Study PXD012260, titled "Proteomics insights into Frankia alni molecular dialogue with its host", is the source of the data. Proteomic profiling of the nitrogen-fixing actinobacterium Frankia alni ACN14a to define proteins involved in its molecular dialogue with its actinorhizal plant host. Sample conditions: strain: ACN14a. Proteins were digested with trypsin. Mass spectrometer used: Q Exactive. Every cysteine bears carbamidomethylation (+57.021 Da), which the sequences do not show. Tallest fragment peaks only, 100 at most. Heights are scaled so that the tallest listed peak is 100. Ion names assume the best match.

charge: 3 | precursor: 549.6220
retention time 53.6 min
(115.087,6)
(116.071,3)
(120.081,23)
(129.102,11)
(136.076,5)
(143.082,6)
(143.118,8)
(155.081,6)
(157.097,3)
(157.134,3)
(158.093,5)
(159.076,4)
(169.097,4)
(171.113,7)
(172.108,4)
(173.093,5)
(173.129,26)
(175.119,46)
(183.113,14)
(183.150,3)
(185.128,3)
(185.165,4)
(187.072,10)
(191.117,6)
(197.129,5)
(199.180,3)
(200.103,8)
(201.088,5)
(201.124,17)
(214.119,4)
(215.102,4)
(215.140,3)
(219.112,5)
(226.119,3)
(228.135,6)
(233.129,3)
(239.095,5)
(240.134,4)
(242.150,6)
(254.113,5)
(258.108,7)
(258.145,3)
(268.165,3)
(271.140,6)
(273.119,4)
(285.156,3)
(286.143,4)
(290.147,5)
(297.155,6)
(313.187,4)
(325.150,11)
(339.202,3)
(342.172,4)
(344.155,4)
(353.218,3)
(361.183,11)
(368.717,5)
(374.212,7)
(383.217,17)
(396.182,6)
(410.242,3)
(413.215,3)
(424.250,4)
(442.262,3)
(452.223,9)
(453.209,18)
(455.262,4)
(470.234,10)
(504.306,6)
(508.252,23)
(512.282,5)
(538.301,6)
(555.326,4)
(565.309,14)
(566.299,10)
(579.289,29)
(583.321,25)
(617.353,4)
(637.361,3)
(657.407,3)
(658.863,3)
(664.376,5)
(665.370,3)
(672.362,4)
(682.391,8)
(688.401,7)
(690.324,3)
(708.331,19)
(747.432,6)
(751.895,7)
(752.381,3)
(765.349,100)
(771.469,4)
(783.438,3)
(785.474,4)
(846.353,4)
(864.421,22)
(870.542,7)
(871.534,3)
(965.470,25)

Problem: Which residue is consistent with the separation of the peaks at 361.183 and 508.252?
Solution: Measured gap 147.069 versus residue mass 147.068: a match to phenylalanine (F).

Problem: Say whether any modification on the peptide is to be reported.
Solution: No, nothing to report.

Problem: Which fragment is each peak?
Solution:
- y1, 175.119
- y2, 290.147
- y3, 361.183
- y4, 508.252
- y5, 579.289
- y6, 708.331
- y7, 765.349
- y8, 864.421
- y9, 965.470
- b2, 200.103
- b3, 271.140
- b5, 413.215
- b6, 470.234
- b7, 583.321
- b8, 682.391
- b9, 783.438
- y1-NH3, 158.093
- y2-NH3, 273.119
- y3-NH3, 344.155
- y6-H2O, 690.324
- b3-NH3, 254.113
- b4-NH3, 325.150
- b6-H2O, 452.223
- b6-NH3, 453.209
- b7-H2O, 565.309
- b7-NH3, 566.299
- b8-H2O, 664.376
- a2, 172.108
- a7, 555.326
- AA-CO internal, 115.087
- VG-CO internal, 129.102
- AA internal, 143.082
- GL-CO internal, 143.118
- VG internal, 157.097
- GE-CO internal, 159.076
- GL internal, 171.113
- EA-CO internal, 173.093
- VT-CO internal, 173.129
- VT-H2O internal, 183.113
- GE internal, 187.072
- AF-CO internal, 191.117
- EA internal, 201.088
- VT internal, 201.124
- AAA internal, 214.119
- AF internal, 219.112
- TVG-H2O internal, 240.134
- AGL internal, 242.150
- GEA internal, 258.108
- TVG internal, 258.145
- AAAA internal, 285.156
- AAGL internal, 313.187
- imm F, 120.081

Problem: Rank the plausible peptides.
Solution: QAAAAGLVTVGEAFADR (prob. 99%)

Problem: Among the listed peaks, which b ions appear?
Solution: b2, b3, b5, b6, b7, b8 and b9.